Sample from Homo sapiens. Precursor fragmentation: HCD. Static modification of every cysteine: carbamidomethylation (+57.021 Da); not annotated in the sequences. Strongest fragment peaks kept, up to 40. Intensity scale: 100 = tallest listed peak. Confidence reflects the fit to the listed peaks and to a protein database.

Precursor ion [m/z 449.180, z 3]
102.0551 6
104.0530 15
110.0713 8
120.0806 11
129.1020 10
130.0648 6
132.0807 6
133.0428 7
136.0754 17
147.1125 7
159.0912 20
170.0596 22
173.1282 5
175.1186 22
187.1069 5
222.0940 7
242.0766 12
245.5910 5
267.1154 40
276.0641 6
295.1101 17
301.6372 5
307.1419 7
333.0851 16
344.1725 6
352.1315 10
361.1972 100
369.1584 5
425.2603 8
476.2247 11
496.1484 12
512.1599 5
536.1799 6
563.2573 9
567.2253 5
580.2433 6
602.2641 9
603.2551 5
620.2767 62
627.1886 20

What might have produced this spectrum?
  MYGCDVGSDWR [0.99]

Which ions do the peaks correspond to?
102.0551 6 n/a
104.0530 15 imm M
110.0713 8 n/a
120.0806 11 n/a
129.1020 10 n/a
130.0648 6 n/a
132.0807 6 n/a
133.0428 7 imm C(cam)
136.0754 17 imm Y
147.1125 7 n/a
159.0912 20 imm W
170.0596 22 n/a
173.1282 5 n/a
175.1186 22 y1
187.1069 5 n/a
222.0940 7 n/a
242.0766 12 n/a
245.5910 5 n/a
267.1154 40 a2
276.0641 6 CD internal
295.1101 17 b2
301.6372 5 y5-H2O(2+)
307.1419 7 n/a
333.0851 16 GCD internal
344.1725 6 y2-NH3
352.1315 10 b3
361.1972 100 y2
369.1584 5 n/a
425.2603 8 n/a
476.2247 11 y3
496.1484 12 YGCD internal
512.1599 5 b4
536.1799 6 n/a
563.2573 9 y4
567.2253 5 n/a
580.2433 6 n/a
602.2641 9 y5-H2O
603.2551 5 y5-NH3
620.2767 62 y5
627.1886 20 b5

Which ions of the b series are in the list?
b2, b3, b4 and b5.

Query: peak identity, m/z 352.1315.
m/z 352.1315 is due to b3, that is, the first 3 residues (MYG), charge 1+.

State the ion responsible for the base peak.
m/z 361.1972 is y2: the last 2 residues (WR), charge 1+.

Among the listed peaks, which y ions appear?
y1, y2, y3, y4 and y5.